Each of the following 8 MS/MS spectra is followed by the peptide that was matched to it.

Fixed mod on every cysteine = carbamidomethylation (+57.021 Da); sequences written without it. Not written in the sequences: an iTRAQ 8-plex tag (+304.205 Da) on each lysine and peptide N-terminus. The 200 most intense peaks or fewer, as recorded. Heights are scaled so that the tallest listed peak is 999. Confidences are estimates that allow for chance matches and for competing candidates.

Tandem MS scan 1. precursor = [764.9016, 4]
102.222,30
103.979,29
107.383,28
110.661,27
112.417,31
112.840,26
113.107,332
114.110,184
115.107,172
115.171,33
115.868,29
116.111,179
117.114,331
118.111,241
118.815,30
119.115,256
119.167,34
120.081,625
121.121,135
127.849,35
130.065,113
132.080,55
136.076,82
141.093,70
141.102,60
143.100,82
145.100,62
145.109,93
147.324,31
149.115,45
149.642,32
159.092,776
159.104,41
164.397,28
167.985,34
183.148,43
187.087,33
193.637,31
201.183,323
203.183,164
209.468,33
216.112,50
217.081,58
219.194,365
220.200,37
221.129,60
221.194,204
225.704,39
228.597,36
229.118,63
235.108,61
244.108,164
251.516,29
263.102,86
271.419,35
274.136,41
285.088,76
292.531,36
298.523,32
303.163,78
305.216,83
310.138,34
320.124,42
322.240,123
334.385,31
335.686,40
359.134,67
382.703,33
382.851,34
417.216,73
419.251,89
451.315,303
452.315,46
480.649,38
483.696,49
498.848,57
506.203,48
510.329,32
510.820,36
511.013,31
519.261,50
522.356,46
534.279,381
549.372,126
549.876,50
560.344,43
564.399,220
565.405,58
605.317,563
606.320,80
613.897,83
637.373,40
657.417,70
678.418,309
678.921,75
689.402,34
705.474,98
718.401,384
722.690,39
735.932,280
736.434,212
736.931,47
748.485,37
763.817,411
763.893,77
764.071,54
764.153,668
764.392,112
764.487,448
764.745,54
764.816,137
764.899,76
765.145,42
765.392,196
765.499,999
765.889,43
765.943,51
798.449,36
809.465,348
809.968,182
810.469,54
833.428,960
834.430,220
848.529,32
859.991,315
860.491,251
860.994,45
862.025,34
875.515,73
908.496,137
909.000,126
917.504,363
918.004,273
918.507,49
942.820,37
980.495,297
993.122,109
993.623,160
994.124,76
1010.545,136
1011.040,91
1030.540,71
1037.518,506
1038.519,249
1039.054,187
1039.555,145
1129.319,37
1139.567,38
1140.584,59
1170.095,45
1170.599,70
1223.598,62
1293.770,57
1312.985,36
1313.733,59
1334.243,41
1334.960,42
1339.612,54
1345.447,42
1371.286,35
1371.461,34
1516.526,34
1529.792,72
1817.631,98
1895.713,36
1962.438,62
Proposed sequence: NDAIDFGWDTFDEETKLK
Probability: 0.99
Not ruled out: none
Peak annotations:
113.107	reporter ion
114.110	reporter ion
115.107	reporter ion
116.111	reporter ion
117.114	reporter ion
118.111	reporter ion
119.115	reporter ion
121.121	reporter ion
159.092	immonium W
216.112	internal-GW-CO
217.081	internal-DT
229.118	internal-ID
235.108	internal-DF-CO
244.108	internal-GW
263.102	internal-DF
305.216	whole tag
320.124	internal-DFG
359.134	internal-GWD
419.251	b1
451.315	y1
452.315	y1 isotope
498.848	y3++
506.203	internal-DFGW
534.279	b2
549.372	y4++
549.876	y4++ isotope
564.399	y2
565.405	y2 isotope
605.317	b3
606.320	b3 isotope
613.897	y5++
678.418	y6++
678.921	y6++ isotope
718.401	b4
735.932	y7++
736.434	y7++ isotope
736.931	y7++ 2nd isotope
764.899	parent++++
765.145	parent++++ isotope
809.465	y8++
809.968	y8++ isotope
810.469	y8++ 2nd isotope
833.428	b5
834.430	b5 isotope
859.991	y9++
860.491	y9++ isotope
860.994	y9++ 2nd isotope
908.496	y10-H2O++
909.000	y10-H2O++ isotope
917.504	y10++
918.004	y10++ isotope
918.507	y10++ 2nd isotope
980.495	b6
1010.545	y11++
1011.040	y11++ isotope
1030.540	y12-NH3++
1037.518	b7
1038.519	b7 isotope
1039.054	y12++
1039.555	y12++ isotope
1170.095	y14++
1170.599	y14++ isotope
1223.598	b8

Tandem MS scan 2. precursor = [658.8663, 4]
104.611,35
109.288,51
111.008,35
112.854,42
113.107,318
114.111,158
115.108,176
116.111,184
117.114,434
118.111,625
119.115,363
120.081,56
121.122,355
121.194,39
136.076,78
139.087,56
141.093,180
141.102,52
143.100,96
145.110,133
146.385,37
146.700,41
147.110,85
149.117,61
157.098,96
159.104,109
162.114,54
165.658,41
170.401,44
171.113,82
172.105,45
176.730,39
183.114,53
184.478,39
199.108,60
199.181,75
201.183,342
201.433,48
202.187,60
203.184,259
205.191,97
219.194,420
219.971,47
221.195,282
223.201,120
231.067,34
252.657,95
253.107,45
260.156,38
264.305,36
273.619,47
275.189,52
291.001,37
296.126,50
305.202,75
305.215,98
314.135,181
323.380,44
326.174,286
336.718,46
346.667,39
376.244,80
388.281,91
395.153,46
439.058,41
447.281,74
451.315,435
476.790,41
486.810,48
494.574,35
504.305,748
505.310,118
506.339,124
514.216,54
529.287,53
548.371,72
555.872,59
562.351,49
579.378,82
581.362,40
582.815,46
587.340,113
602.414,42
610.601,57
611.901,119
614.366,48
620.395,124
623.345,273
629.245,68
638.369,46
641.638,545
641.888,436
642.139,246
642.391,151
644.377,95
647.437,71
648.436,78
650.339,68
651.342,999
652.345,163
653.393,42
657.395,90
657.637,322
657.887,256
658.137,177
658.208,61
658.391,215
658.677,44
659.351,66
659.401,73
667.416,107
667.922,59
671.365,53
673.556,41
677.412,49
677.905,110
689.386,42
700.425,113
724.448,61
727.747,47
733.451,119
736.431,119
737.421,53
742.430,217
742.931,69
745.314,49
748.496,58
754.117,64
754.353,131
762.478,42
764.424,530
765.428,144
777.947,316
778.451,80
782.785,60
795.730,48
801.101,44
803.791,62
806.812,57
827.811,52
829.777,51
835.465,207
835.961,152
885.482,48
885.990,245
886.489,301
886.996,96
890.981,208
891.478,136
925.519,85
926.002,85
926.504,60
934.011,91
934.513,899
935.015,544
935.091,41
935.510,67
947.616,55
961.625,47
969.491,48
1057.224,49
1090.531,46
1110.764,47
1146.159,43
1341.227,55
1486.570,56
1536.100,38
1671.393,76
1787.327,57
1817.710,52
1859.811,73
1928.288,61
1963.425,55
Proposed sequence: AAGM(ox)LPTDAEDEVKQK via the M+1 peak
Probability: 0.99
Not ruled out: none
Peak annotations:
113.107	reporter ion
114.111	reporter ion
115.108	reporter ion
116.111	reporter ion
117.114	reporter ion
118.111	reporter ion
119.115	reporter ion
121.122	reporter ion
171.113	internal-PT-CO
199.108	internal-PT
296.126	internal-PTD-H2O
305.215	whole tag
314.135	internal-PTD
376.244	b1
447.281	b2
451.315	y1
504.305	b3
505.310	b3 isotope
506.339	y3++
514.216	internal-PTDAE
555.872	y4++
562.351	y2-NH3
579.378	y2
587.340	b4-CH4SO
620.395	y5++
623.345	y11+++
629.245	internal-PTDAED
651.342	b4
652.345	b4 isotope
677.905	y6++
700.425	b5-CH4SO
736.431	a5
742.430	y7++
742.931	y7++ isotope
764.424	b5
765.428	b5 isotope
777.947	y8++
778.451	y8++ isotope
835.465	y9++
835.961	y9++ isotope
885.990	y10++
886.489	y10++ isotope
886.996	y10++ 2nd isotope
925.519	y11-H2O++
926.002	y11-NH3++
926.504	y11-NH3++ isotope
934.513	y11++
935.015	y11++ isotope
935.510	y11++ 2nd isotope

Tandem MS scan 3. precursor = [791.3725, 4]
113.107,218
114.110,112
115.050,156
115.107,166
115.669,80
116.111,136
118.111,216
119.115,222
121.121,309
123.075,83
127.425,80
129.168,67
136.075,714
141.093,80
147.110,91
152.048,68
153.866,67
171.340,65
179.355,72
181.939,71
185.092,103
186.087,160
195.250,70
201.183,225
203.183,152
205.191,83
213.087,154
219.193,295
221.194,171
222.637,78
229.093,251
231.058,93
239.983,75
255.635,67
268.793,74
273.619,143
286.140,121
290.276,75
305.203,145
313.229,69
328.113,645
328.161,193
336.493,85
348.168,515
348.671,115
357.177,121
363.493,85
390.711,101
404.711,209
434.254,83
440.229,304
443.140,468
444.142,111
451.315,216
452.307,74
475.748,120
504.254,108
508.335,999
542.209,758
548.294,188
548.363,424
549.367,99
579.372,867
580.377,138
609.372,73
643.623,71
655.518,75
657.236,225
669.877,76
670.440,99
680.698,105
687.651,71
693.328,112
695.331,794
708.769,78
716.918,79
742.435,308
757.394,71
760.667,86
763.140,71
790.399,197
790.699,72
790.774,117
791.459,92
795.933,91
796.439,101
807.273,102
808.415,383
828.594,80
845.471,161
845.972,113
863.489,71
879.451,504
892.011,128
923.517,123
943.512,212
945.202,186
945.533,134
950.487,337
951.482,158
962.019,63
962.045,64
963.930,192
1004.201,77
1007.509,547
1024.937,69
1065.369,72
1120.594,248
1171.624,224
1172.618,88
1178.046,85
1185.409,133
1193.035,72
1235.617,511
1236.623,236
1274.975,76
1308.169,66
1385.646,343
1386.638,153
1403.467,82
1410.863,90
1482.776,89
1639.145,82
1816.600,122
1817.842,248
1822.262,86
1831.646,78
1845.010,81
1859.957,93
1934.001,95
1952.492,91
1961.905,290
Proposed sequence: ENM(ox)IAAGLDPDDVDPDDDSNYAGK via the M+1 peak
Probability: 0.99
Not ruled out: none
Peak annotations:
113.107	reporter ion
114.110	reporter ion
115.107	reporter ion
116.111	reporter ion
118.111	reporter ion
119.115	reporter ion
121.121	reporter ion
136.075	immonium Y
286.140	internal-GLD
328.113	internal-DPD
357.177	internal-AGLD
434.254	b1
443.140	internal-DPDD
444.142	internal-DPDD isotope
451.315	y1
508.335	y2
542.209	internal-PDDVD
548.294	b2
579.372	y3
580.377	y3 isotope
693.328	y10++
695.331	b3
742.435	y4
808.415	b4
879.451	b5
943.512	y6
950.487	b6
951.482	b6 isotope
963.930	y15++
1007.509	b7
1120.594	b8
1171.624	b9-CH4SO
1172.618	b9-CH4SO isotope
1235.617	b9
1236.623	b9 isotope
1385.646	y10
1386.638	y10 isotope

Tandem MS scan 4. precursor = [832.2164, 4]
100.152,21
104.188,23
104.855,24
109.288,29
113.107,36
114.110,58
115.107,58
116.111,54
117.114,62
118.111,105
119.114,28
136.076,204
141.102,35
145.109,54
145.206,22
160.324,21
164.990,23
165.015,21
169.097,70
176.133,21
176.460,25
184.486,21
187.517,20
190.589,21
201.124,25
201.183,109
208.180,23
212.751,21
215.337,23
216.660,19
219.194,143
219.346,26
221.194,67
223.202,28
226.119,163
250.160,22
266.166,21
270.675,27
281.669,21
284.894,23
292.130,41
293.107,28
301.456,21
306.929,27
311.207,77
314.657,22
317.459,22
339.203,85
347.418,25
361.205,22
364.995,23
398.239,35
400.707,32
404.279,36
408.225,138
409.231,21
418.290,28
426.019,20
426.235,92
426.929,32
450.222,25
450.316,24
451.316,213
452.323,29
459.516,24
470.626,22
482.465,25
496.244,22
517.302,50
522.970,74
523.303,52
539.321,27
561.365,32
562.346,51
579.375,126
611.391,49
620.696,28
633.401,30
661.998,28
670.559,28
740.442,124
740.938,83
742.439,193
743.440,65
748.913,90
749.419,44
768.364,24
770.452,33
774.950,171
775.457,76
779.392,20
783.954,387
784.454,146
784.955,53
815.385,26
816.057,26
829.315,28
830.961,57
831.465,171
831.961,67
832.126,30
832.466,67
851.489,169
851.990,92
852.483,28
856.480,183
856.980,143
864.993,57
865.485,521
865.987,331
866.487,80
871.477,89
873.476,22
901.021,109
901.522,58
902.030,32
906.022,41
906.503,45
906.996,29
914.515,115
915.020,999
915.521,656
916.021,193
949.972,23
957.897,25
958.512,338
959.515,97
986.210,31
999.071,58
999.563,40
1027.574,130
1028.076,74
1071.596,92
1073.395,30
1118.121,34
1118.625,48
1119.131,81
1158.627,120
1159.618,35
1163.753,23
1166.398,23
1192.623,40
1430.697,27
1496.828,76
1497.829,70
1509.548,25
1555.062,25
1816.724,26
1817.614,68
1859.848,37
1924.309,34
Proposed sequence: VKQGSIGSNSYVPAGLSLSEYQK via the M+1 peak
Probability: 0.99
Not ruled out: none
Peak annotations:
113.107	reporter ion
114.110	reporter ion
115.107	reporter ion
116.111	reporter ion
117.114	reporter ion
118.111	reporter ion
119.114	reporter ion
136.076	immonium Y
141.102	internal-PA-CO
169.097	internal-PA
201.124	internal-SI
226.119	internal-PAG
292.130	internal-YQ
339.203	internal-PAGL
404.279	b1
426.235	internal-PAGLS
451.316	y1
452.323	y1 isotope
539.321	internal-PAGLSL
561.365	y2-H2O
562.346	y2-NH3
579.375	y2
611.391	b6++
740.442	b9++
740.938	b9++ isotope
742.439	y3
743.440	y3 isotope
748.913	y11++
749.419	y11++ isotope
774.950	b10-H2O++
775.457	b10-H2O++ isotope
783.954	b10++
784.454	b10++ isotope
784.955	b10++ 2nd isotope
831.961	parent++++
856.480	b11-H2O++
856.980	b11-H2O++ isotope
865.485	b11++
865.987	b11++ isotope
866.487	b11++ 2nd isotope
871.477	y4
906.022	b12-H2O++
906.503	b12-NH3++
906.996	b12-NH3++ isotope
915.020	b12++
915.521	b12++ isotope
916.021	b12++ 2nd isotope
958.512	y5
959.515	y5 isotope
999.071	b14++
999.563	b14++ isotope
1027.574	b15++
1028.076	b15++ isotope
1071.596	y6
1158.627	y7
1159.618	y7 isotope
1496.828	y11
1497.829	y11 isotope

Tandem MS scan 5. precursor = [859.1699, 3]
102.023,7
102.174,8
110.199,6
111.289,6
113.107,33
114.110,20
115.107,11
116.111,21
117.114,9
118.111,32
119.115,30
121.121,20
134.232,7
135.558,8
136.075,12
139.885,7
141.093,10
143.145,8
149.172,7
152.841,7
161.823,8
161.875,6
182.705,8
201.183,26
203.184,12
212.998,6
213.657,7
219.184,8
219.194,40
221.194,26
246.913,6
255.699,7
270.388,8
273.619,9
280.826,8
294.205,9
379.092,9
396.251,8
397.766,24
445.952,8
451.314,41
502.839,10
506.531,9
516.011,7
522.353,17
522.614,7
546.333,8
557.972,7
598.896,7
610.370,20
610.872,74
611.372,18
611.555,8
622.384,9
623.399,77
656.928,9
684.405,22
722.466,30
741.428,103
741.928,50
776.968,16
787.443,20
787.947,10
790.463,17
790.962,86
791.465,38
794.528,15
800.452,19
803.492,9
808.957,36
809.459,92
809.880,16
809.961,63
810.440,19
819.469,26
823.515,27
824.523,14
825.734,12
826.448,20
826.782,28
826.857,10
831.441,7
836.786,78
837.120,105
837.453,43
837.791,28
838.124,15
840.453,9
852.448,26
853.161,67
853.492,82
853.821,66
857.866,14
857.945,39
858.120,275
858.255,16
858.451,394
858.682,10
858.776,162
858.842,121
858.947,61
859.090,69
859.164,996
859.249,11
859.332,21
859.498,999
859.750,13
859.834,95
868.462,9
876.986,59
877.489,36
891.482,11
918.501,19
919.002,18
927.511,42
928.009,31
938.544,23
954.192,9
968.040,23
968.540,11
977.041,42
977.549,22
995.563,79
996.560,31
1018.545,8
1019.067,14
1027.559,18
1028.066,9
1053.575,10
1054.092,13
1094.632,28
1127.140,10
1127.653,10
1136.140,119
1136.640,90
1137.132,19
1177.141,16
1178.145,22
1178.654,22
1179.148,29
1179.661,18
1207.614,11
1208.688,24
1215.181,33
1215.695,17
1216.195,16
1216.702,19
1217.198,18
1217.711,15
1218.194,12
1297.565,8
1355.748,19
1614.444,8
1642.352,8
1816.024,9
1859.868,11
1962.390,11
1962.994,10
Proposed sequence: GKPLTDFNVGDTVTAK
Probability: 0.99
Not ruled out: none
Peak annotations:
113.107	reporter ion
114.110	reporter ion
115.107	reporter ion
116.111	reporter ion
117.114	reporter ion
118.111	reporter ion
119.115	reporter ion
121.121	reporter ion
397.766	b2++
451.314	y1
502.839	b4++
522.353	y2
610.872	b6++
611.372	b6++ isotope
623.399	y3
684.405	b7++
722.466	y4
741.428	b8++
741.928	b8++ isotope
790.962	b9++
791.465	b9++ isotope
794.528	b2
819.469	b10++
823.515	y5
824.523	y5 isotope
853.161	parent-H2O+++
853.492	parent-H2O+++ isotope
853.821	parent-H2O+++ 2nd isotope
859.164	parent+++
859.498	parent+++ isotope
859.834	parent+++ 2nd isotope
868.462	b11-NH3++
876.986	b11++
877.489	b11++ isotope
891.482	y14++
918.501	b12-H2O++
919.002	b12-H2O++ isotope
927.511	b12++
928.009	b12++ isotope
938.544	y6
968.040	b13-H2O++
968.540	b13-H2O++ isotope
977.041	b13++
977.549	b13++ isotope
995.563	y7
996.560	y7 isotope
1018.545	b14-H2O++
1019.067	b14-NH3++
1027.559	b14++
1028.066	b14++ isotope
1054.092	b15-H2O++
1094.632	y8
1208.688	y9
1355.748	y10

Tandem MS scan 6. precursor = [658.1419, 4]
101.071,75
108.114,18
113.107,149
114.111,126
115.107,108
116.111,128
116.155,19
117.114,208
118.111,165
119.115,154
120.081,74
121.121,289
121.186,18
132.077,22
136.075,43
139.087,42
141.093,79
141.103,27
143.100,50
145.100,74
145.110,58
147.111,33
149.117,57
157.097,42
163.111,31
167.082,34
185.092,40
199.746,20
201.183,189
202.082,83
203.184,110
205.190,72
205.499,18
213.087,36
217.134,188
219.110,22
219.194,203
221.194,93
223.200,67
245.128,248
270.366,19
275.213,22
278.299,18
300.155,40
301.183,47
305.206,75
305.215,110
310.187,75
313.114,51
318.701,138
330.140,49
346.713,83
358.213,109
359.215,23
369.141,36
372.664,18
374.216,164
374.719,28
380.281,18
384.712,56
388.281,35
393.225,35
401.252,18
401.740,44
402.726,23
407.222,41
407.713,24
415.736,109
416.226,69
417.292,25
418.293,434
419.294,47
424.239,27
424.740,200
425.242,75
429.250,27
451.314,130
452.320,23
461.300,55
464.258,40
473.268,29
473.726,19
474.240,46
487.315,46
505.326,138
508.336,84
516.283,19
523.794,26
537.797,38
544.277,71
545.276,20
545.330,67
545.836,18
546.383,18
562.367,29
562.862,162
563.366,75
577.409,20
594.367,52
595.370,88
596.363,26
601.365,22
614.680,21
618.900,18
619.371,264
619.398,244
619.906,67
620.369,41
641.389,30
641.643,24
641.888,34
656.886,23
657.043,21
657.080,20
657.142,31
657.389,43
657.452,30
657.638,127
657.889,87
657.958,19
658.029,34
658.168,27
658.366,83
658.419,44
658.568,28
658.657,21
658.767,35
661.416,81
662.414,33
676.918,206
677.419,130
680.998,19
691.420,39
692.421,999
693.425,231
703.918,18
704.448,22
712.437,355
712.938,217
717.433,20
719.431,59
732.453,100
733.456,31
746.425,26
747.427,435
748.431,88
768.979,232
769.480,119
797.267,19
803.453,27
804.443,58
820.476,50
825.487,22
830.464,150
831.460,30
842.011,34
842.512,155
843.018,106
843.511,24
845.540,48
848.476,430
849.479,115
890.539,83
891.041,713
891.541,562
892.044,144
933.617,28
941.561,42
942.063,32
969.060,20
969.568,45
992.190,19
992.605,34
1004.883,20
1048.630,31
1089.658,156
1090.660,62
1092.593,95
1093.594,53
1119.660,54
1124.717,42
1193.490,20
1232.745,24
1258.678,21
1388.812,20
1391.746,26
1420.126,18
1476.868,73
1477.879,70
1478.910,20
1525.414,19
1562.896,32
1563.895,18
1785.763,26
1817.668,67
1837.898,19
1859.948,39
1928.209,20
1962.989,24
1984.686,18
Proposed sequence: ISNQTPFLADLKPSGK via the M+1 peak
Probability: 0.99
Not ruled out: none
Peak annotations:
101.071	immonium Q
113.107	reporter ion
114.111	reporter ion
115.107	reporter ion
116.111	reporter ion
117.114	reporter ion
118.111	reporter ion
119.115	reporter ion
121.121	reporter ion
157.097	internal-PS-CO
167.082	internal-PS-H2O
185.092	internal-PS
202.082	internal-SN
217.134	internal-PF-CO
245.128	internal-PF
300.155	internal-LAD
305.215	whole tag
330.140	internal-SNQ
346.713	y4++
358.213	internal-PFL
359.215	internal-PFL isotope
418.293	b1
419.294	b1 isotope
429.250	internal-PFLA
451.314	y1
452.320	y1 isotope
487.315	b2-H2O
505.326	b2
508.336	y2
544.277	internal-PFLAD
545.276	internal-PFLAD isotope
546.383	internal-LK
562.862	y5++
563.366	y5++ isotope
594.367	y11+++
595.370	y3
596.363	y3 isotope
601.365	b3-H2O
619.371	b3
619.398	y6++
619.906	y6++ isotope
620.369	b3 isotope
657.889	parent++++
661.416	internal-DLK
662.414	internal-DLK isotope
676.918	y7++
677.419	y7++ isotope
692.421	y4
693.425	y4 isotope
703.918	y8-NH3++
712.437	y8++
712.938	y8++ isotope
719.431	a4
732.453	internal-ADLK
733.456	internal-ADLK isotope
747.427	b4
748.431	b4 isotope
768.979	y9++
769.480	y9++ isotope
820.476	a5
830.464	b5-H2O
831.460	b5-H2O isotope
842.512	y10++
843.018	y10++ isotope
843.511	y10++ 2nd isotope
848.476	b5
849.479	b5 isotope
891.041	y11++
891.541	y11++ isotope
892.044	y11++ 2nd isotope
941.561	y12++
942.063	y12++ isotope
969.060	b12++
969.568	b12++ isotope
1092.593	b7
1093.594	b7 isotope
1124.717	y5
1391.746	b10

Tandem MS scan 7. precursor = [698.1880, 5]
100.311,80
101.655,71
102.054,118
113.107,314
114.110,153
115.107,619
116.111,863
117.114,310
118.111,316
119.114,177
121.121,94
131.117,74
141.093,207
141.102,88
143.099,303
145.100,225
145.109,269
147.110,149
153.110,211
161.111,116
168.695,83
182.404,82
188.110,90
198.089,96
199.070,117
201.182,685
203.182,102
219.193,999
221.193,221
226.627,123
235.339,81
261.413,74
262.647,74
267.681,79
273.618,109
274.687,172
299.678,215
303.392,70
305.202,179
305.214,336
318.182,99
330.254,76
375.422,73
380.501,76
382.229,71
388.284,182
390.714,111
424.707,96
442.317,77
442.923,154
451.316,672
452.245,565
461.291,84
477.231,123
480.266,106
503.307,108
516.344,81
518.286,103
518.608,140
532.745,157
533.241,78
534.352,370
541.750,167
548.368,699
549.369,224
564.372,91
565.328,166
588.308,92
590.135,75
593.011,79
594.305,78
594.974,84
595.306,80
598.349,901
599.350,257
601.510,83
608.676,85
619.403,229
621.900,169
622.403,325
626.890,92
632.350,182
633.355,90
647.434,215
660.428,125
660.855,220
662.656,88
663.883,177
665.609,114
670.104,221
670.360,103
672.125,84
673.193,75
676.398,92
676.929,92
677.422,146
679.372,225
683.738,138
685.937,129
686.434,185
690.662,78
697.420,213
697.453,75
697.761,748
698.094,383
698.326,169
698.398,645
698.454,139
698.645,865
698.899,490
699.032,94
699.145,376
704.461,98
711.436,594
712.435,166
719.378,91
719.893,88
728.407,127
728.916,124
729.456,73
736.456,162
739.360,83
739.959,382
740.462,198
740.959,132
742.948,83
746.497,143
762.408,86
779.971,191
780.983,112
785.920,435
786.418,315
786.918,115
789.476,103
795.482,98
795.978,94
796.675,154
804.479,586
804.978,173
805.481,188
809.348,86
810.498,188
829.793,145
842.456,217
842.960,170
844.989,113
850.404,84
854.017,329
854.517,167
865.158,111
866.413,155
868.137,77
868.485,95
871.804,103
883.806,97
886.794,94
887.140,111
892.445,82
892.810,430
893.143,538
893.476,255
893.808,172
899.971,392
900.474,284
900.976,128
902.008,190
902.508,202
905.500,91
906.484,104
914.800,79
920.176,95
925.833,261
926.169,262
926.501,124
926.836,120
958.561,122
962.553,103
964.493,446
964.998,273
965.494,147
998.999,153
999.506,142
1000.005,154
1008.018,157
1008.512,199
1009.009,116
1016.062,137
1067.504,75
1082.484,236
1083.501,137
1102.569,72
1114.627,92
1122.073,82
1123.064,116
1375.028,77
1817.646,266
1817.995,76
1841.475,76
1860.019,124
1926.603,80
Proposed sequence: M(ox)LNTNKEDLDESTQKVIM(ox)K via the M+1 peak
Probability: 0.99
Not ruled out: none
Peak annotations:
102.054	immonium E
113.107	reporter ion
114.110	reporter ion
115.107	reporter ion
116.111	reporter ion
117.114	reporter ion
118.111	reporter ion
119.114	reporter ion
121.121	reporter ion
267.681	y2-CH4SO++
299.678	y2++
305.214	whole tag
451.316	y1
452.245	b1
534.352	y2-CH4SO
565.328	b2
598.349	y2
599.350	y2 isotope
621.900	y5++
622.403	y5++ isotope
647.434	y3-CH4SO
660.428	internal-QKV
663.883	b6++
676.398	internal-NKE
677.422	y6-NH3++
679.372	b3
685.937	y6++
686.434	y6++ isotope
704.461	y7-CH4SO++
711.436	y3
712.435	y3 isotope
719.893	b7-NH3++
728.407	b7++
728.916	b7++ isotope
736.456	y7++
746.497	y4-CH4SO
762.408	b4-H2O
779.971	y8++
785.920	b8++
786.418	b8++ isotope
786.918	b8++ 2nd isotope
810.498	y4
842.456	b9++
842.960	b9++ isotope
892.810	b15+++
893.143	b15+++ isotope
893.476	b15+++ 2nd isotope
893.808	b15+++ 3rd isotope
899.971	b10++
900.474	b10++ isotope
900.976	b10++ 2nd isotope
902.008	y10++
902.508	y10++ isotope
925.833	b16+++
926.169	b16+++ isotope
926.501	b16+++ 2nd isotope
926.836	b16+++ 3rd isotope
958.561	y11++
964.493	b11++
964.998	b11++ isotope
965.494	b11++ 2nd isotope
998.999	b12-H2O++
999.506	b12-H2O++ isotope
1000.005	b12-H2O++ 2nd isotope
1008.018	b12++
1008.512	b12++ isotope
1009.009	b12++ 2nd isotope
1016.062	y12++

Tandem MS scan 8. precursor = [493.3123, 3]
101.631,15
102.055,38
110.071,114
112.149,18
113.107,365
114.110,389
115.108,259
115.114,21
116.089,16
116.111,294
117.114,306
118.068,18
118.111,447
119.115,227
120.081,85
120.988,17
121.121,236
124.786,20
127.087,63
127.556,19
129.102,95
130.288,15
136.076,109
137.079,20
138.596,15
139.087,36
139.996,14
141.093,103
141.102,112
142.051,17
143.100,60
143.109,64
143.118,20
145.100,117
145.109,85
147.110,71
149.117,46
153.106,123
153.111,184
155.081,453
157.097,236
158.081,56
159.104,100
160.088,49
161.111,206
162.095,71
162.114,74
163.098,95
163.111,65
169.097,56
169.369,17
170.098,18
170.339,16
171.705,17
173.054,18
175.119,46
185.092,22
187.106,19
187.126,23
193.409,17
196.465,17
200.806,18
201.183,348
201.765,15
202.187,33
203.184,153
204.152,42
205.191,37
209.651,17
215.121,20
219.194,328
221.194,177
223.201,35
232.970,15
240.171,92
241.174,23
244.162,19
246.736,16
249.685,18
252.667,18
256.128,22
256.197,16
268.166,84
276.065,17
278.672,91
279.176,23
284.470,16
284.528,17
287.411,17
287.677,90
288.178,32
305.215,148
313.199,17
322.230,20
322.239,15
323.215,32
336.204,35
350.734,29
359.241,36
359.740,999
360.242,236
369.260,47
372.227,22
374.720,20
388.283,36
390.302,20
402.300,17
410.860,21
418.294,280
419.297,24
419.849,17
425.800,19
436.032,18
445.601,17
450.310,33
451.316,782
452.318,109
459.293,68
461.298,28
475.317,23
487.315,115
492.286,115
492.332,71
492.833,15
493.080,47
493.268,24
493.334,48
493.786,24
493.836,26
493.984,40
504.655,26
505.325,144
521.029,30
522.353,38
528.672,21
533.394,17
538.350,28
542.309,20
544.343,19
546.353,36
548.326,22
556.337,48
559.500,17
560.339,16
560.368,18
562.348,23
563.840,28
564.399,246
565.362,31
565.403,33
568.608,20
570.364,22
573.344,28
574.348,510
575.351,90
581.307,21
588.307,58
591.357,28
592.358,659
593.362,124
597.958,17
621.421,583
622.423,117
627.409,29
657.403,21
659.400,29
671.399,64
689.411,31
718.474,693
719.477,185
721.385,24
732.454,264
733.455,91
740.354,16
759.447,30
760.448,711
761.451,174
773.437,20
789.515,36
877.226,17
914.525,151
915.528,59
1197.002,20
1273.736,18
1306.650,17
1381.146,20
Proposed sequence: LSSPAPGIK
Probability: 0.99
Not ruled out: none
Peak annotations:
113.107	reporter ion
114.110	reporter ion
115.108	reporter ion
115.114	reporter ion
116.111	reporter ion
117.114	reporter ion
118.111	reporter ion
119.115	reporter ion
121.121	reporter ion
127.087	internal-PG-CO
141.102	internal-PA-CO
155.081	internal-PG
157.097	internal-SP-CO
169.097	internal-PA
170.098	internal-PA isotope
185.092	internal-SP
256.128	internal-SPA
268.166	internal-PGI
305.215	whole tag
359.740	y4++
360.242	y4++ isotope
390.302	a1
418.294	b1
419.297	b1 isotope
451.316	y1
452.318	y1 isotope
505.325	b2
564.399	y2
565.403	y2 isotope
574.348	b3-H2O
575.351	b3-H2O isotope
592.358	b3
593.362	b3 isotope
621.421	y3
622.423	y3 isotope
671.399	b4-H2O
689.411	b4
718.474	y4
719.477	y4 isotope
732.454	a5
733.455	a5 isotope
760.448	b5
761.451	b5 isotope
789.515	y5
914.525	b7
915.528	b7 isotope

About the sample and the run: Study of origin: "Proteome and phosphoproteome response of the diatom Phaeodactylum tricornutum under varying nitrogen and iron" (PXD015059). organism=Phaeodactylum tricornutum. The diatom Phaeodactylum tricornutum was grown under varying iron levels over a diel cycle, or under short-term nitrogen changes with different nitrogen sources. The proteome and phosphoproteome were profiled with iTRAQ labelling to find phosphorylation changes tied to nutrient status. Measured on LTQ Orbitrap Velos.